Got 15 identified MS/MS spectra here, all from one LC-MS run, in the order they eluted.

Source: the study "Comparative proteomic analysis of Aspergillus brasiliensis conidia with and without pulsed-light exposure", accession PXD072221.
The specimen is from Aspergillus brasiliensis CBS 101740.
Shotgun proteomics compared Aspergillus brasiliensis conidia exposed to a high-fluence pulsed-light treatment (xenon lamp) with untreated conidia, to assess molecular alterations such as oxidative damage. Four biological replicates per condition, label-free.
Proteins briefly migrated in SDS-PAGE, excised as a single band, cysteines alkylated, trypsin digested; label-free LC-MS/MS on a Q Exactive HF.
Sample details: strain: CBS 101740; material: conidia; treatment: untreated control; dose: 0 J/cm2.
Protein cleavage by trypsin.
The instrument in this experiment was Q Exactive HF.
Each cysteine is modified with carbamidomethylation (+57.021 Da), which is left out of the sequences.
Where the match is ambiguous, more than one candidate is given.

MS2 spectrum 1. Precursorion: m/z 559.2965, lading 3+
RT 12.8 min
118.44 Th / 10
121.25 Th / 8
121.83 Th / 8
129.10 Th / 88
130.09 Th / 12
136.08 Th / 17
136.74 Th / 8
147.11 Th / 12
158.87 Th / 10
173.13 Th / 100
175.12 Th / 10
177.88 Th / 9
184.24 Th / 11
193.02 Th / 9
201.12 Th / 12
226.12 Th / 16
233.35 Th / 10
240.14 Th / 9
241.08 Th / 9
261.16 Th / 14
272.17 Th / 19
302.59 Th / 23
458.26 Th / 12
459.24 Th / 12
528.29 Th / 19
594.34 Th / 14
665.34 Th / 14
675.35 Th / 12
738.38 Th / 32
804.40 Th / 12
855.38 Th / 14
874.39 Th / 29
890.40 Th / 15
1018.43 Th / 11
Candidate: TVKESKIEEEELNK
Estimated probability: 0.90
Alternatives: none found
Peak assignments:
- y1, 147.11
- y2, 261.16
- y7, 890.40
- y12²⁺, 738.38
- b2, 201.12
- b4, 458.26
- y1-H2O, 129.10
- y1-NH3, 130.09
- y11-H2O²⁺, 665.34
- a2, 173.13

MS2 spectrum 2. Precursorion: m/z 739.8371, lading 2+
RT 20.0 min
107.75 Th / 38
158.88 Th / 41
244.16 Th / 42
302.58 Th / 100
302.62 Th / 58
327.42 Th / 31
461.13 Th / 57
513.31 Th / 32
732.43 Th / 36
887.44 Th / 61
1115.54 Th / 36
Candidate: ESM[Oxidation]DIDQTPTTPK
Estimated probability: 0.90
Alternatives: none found
Peak assignments:
- y2, 244.16
- y8, 887.44
- y10, 1115.54
- b4-H2O, 461.13

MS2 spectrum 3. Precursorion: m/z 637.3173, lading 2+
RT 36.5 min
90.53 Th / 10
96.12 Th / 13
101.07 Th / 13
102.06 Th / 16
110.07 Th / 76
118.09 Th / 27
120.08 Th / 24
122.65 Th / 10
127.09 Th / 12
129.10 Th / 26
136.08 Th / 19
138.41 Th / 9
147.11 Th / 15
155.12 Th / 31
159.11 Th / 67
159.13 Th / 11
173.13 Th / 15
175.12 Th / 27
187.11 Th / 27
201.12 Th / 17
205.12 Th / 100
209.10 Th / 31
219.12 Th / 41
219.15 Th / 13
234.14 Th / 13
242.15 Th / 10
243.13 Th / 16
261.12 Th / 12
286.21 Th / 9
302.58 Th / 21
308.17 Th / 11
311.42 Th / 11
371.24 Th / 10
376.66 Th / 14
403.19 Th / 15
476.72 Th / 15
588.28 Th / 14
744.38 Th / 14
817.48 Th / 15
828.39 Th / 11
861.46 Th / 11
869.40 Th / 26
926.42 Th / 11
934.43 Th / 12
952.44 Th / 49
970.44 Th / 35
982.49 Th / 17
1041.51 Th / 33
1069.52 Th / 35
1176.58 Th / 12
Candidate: EEEREPVTVSV
Estimated probability: 0.90
Alternatives: none found
Peak assignments:
- y1, 118.09
- y2, 205.12
- b7, 869.40
- b8, 970.44
- b9, 1069.52
- y2-H2O, 187.11
- b6-H2O²⁺, 376.66
- b8-H2O, 952.44
- b8-H2O²⁺, 476.72
- a1, 102.06

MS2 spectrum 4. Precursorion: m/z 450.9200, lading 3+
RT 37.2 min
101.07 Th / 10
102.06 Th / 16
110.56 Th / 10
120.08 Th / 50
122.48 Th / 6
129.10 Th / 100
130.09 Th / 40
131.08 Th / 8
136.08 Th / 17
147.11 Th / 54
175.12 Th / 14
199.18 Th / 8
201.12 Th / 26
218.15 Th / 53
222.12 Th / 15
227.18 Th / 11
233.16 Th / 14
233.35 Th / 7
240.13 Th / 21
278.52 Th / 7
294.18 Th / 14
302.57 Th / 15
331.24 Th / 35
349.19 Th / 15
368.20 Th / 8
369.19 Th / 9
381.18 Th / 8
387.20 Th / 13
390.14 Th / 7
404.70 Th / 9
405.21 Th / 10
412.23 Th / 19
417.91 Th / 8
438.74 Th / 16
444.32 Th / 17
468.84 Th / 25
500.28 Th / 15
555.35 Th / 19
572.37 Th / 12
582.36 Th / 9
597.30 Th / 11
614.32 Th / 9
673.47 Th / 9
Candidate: EKFLNM[Oxidation]QLLAK
Estimated probability: 0.99
Alternatives: none found
Peak assignments:
- y1, 147.11
- y2, 218.15
- y3, 331.24
- y4, 444.32
- y5, 572.37
- b3, 405.21
- y1-H2O, 129.10
- y1-NH3, 130.09
- y2-NH3, 201.12
- y5-NH3, 555.35
- b2-H2O, 240.13
- b3-H2O, 387.20
- b4-H2O, 500.28
- b5-H2O, 614.32
- b6-H2O²⁺, 381.18
- a1, 102.06
- int(LL-CO), 199.18
- int(LL), 227.18
- int(NM[Oxidation]Q), 390.14
- immonium Q, 101.07
- immonium F, 120.08

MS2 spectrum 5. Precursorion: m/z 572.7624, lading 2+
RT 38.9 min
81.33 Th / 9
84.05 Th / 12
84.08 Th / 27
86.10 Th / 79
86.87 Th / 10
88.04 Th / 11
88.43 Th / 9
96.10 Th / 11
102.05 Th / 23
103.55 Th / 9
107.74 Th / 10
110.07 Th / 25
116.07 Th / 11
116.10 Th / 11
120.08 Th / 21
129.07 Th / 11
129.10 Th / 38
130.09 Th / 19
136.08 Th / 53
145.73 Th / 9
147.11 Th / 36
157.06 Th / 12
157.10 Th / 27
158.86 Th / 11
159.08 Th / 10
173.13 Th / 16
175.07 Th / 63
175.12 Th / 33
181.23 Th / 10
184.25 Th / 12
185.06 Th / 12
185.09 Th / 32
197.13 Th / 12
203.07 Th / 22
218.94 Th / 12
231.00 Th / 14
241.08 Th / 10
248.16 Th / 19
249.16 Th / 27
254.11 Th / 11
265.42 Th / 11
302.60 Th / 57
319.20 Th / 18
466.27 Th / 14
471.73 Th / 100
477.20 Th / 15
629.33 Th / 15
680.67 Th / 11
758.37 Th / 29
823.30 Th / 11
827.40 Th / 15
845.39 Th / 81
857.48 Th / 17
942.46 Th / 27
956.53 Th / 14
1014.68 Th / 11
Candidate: DSPSEYFATK
Estimated probability: 0.99
Alternatives: none found
Peak assignments:
- y1, 147.11
- y2, 248.16
- y3, 319.20
- y4, 466.27
- y5, 629.33
- y6, 758.37
- y7, 845.39
- y8, 942.46
- y8²⁺, 471.73
- b2, 203.07
- y1-H2O, 129.10
- y1-NH3, 130.09
- y7-H2O, 827.40
- b2-H2O, 185.06
- a1, 88.04
- a2, 175.07
- int(SP-CO), 157.10
- int(SP), 185.09
- int(PSEY), 477.20
- immonium E-H2O, 84.05
- immonium K-NH3, 84.08
- immonium E, 102.05
- immonium F, 120.08
- immonium Y, 136.08

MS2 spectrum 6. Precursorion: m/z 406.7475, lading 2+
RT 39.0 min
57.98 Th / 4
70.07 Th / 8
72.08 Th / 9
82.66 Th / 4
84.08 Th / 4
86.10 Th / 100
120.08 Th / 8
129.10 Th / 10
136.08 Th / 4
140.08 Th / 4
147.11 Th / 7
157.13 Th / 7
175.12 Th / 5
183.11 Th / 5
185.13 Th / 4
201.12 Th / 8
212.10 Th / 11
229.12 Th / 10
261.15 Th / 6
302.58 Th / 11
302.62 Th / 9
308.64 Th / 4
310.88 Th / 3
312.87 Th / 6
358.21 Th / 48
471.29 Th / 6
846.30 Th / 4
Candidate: IDLIPNK
Estimated probability: 0.98
Alternatives: none found
Peak assignments:
- y1, 147.11
- y2, 261.15
- y3, 358.21
- y4, 471.29
- b2, 229.12
- y1-H2O, 129.10
- a2, 201.12
- int(PN), 212.10
- immonium P, 70.07
- immonium K-NH3, 84.08
- immonium L/I, 86.10

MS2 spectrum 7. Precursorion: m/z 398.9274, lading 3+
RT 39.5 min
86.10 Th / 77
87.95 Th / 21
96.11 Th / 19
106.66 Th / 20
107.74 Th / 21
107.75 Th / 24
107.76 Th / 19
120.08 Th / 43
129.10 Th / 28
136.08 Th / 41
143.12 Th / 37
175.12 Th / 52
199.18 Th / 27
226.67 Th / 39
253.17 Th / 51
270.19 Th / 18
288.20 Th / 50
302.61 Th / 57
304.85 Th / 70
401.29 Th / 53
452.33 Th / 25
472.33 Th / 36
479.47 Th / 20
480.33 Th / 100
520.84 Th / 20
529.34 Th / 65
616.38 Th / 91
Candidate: IRPLVSGAILR
Estimated probability: 0.99
Alternatives: none found
Peak assignments:
- y1, 175.12
- y2, 288.20
- y3, 401.29
- y4, 472.33
- y5, 529.34
- y6, 616.38
- b2, 270.19
- b4, 480.33
- b2-NH3, 253.17
- a4, 452.33
- immonium L/I, 86.10

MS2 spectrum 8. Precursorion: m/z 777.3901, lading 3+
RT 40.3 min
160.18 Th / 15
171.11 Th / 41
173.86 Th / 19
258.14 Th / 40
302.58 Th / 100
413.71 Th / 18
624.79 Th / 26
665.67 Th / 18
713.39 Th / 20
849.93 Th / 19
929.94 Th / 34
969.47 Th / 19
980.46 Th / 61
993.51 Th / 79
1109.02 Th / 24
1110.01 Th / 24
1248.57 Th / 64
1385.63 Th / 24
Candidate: IGSLTCLSIHPNADSCKELSK
Estimated probability: 0.90
Alternatives: none found
Peak assignments:
- y11, 1248.57
- y11²⁺, 624.79
- y12, 1385.63
- y15²⁺, 849.93
- y16²⁺, 929.94
- y17²⁺, 980.46
- y20²⁺, 1109.02
- b2, 171.11
- b3, 258.14

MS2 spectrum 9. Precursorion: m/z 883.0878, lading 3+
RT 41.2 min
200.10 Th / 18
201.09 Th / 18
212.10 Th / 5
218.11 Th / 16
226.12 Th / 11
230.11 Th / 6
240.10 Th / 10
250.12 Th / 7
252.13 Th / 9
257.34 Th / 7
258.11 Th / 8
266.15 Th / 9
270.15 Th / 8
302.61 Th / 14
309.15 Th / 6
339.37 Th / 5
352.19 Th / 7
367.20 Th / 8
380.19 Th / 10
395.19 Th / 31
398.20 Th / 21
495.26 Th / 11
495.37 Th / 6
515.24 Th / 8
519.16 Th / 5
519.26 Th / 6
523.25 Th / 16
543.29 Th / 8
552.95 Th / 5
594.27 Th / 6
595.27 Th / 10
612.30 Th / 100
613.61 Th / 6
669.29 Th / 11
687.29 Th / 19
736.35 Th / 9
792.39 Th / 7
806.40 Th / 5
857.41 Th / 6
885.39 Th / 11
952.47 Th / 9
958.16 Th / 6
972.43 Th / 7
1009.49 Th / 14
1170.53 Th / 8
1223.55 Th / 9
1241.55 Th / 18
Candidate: ATAEGGEAPTPSTAPATQPAGTAPPAEQA
Estimated probability: 0.90
Alternatives: none found
Peak assignments:
- y2, 218.11
- y5, 515.24
- y6, 612.30
- y11, 1009.49
- b8, 687.29
- b10, 885.39
- b13, 1170.53
- b14, 1241.55
- y2-H2O, 200.10
- y2-NH3, 201.09
- y6-NH3, 595.27
- b3-H2O, 226.12
- b8-H2O, 669.29
- b14-H2O, 1223.55
- int(TQ-H2O), 212.10
- int(TQ), 230.11
- int(EQ-H2O), 240.10
- int(APT-H2O), 252.13
- int(EQ), 258.11
- int(APP), 266.15
- int(APT), 270.15
- int(APTP), 367.20
- int(PPAE), 395.19
- int(PATQ), 398.20
- int(PATQP), 495.26
- int(PPAEQ), 523.25

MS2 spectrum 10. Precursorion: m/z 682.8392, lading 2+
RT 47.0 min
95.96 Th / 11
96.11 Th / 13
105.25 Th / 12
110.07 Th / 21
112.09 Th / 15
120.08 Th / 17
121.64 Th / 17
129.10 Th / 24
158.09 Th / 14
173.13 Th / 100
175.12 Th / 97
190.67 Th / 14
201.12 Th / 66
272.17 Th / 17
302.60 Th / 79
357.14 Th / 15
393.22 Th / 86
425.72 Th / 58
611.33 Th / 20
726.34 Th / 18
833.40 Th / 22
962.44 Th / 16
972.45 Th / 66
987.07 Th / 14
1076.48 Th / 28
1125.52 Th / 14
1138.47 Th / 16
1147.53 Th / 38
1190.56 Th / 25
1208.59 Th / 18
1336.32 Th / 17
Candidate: SLANEWRDFAR
Estimated probability: 0.99
Alternatives: none found
Peak assignments:
- y1, 175.12
- y3, 393.22
- y6²⁺, 425.72
- b2, 201.12
- b3, 272.17
- b8, 972.45
- b10, 1190.56
- y1-NH3, 158.09
- y6-NH3, 833.40
- y7-NH3, 962.44
- y8-NH3, 1076.48
- y9-NH3, 1147.53
- a2, 173.13
- immonium R-NH3, 112.09
- immonium F, 120.08

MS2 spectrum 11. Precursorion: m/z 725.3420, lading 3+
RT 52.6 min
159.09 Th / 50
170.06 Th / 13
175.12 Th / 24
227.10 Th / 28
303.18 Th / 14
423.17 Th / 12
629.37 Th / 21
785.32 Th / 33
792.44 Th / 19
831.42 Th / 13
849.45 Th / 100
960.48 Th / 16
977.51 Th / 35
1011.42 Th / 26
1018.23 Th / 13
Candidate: HGNNFNTPEWQGYNVLQR
Estimated probability: 0.99
Alternatives: none found
Peak assignments:
- y1, 175.12
- y2, 303.18
- y5, 629.37
- y6, 792.44
- y7, 849.45
- y8, 977.51
- b4, 423.17
- b7, 785.32
- b9, 1011.42
- y8-NH3, 960.48
- int(PE), 227.10
- immonium W, 159.09

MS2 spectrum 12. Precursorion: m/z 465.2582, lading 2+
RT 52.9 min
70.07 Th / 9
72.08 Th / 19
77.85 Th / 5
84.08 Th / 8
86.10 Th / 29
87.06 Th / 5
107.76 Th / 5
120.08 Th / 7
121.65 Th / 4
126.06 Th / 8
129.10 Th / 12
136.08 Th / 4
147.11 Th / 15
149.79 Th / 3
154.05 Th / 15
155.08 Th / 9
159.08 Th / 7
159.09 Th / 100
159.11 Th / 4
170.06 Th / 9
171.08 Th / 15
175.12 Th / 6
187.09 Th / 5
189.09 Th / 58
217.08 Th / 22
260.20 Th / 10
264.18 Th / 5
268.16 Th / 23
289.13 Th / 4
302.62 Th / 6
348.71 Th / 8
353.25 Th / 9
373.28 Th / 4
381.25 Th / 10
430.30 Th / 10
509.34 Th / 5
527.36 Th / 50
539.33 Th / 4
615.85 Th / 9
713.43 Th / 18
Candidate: SEWPGLLK
Estimated probability: 0.99
Alternatives: none found
Peak assignments:
- y1, 147.11
- y2, 260.20
- y3, 373.28
- y4, 430.30
- y5, 527.36
- y5²⁺, 264.18
- y6, 713.43
- b2, 217.08
- y1-H2O, 129.10
- y6-NH3²⁺, 348.71
- a2, 189.09
- int(PG), 155.08
- int(PGL), 268.16
- int(PGLL), 381.25
- immonium P, 70.07
- immonium K-NH3, 84.08
- immonium L/I, 86.10
- immonium W, 159.09

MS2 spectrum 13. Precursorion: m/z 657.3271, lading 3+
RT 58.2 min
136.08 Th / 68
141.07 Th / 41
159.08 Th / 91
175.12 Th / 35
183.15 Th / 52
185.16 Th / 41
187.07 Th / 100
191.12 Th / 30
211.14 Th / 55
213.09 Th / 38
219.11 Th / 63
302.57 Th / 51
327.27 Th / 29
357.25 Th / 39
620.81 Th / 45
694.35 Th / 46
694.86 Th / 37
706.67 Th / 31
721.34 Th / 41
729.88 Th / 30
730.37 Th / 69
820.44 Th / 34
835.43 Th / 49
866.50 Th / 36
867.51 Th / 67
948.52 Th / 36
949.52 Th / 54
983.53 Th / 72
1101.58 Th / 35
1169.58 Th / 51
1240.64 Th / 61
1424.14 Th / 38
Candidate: GEDPLAFAGEYGSRPLYK
Estimated probability: 0.90
Alternatives: none found
Peak assignments:
- y8, 983.53
- y10, 1169.58
- y11, 1240.64
- y11²⁺, 620.81
- y12²⁺, 694.35
- y13²⁺, 729.88
- b2, 187.07
- a2, 159.08
- immonium Y, 136.08

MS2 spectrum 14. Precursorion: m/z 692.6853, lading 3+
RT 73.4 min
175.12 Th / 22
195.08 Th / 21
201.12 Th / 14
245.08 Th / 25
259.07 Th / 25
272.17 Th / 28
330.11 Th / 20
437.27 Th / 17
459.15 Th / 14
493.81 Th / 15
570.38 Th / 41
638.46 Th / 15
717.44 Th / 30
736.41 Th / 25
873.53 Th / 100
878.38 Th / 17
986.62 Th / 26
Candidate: QM[Oxidation]AEEAVDEAIGVFGLKPR
Estimated probability: 0.90
Alternatives: none found
Peak assignments:
- y1, 175.12
- y2, 272.17
- y5, 570.38
- y6, 717.44
- y8, 873.53
- y8²⁺, 437.27
- y9, 986.62
- y9²⁺, 493.81
- y14²⁺, 736.41
- b2-NH3, 259.07
- b3-NH3, 330.11
- b4-NH3, 459.15
- int(DE), 245.08

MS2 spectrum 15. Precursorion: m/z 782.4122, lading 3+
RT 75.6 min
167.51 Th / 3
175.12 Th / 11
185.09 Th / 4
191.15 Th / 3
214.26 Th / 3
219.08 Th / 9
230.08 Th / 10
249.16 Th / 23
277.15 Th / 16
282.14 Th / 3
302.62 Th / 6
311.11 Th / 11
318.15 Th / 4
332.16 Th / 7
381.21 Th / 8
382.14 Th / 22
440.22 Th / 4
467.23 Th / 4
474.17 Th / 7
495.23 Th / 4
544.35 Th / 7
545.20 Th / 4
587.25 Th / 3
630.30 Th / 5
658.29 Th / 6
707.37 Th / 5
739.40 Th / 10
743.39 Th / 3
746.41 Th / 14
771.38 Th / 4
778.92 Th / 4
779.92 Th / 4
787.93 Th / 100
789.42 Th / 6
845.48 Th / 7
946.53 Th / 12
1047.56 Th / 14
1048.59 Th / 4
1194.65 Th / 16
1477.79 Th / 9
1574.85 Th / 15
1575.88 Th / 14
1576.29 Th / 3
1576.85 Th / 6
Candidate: IYYM[Oxidation]ALPPSVFTTVSDQLKR
Estimated probability: 0.99
Alternatives: none found
Peak assignments:
- y1, 175.12
- y4, 544.35
- y6, 746.41
- y7, 845.48
- y8, 946.53
- y9, 1047.56
- y10, 1194.65
- y13, 1477.79
- y13²⁺, 739.40
- y14, 1574.85
- y14²⁺, 787.93
- b2, 277.15
- b3, 440.22
- b4, 587.25
- b5, 658.29
- b6, 771.38
- y14-H2O²⁺, 778.92
- b6-CH4SO, 707.37
- a2, 249.16
- a5, 630.30
- int(PS), 185.09
- int(M[Oxidation]A), 219.08
- int(PPS), 282.14
- int(YM[Oxidation]), 311.11
- int(M[Oxidation]AL), 332.16
- int(PPSV), 381.21
- int(YM[Oxidation]A), 382.14
- int(YYM[Oxidation]), 474.17
- int(YM[Oxidation]AL), 495.23
- int(YYM[Oxidation]A), 545.20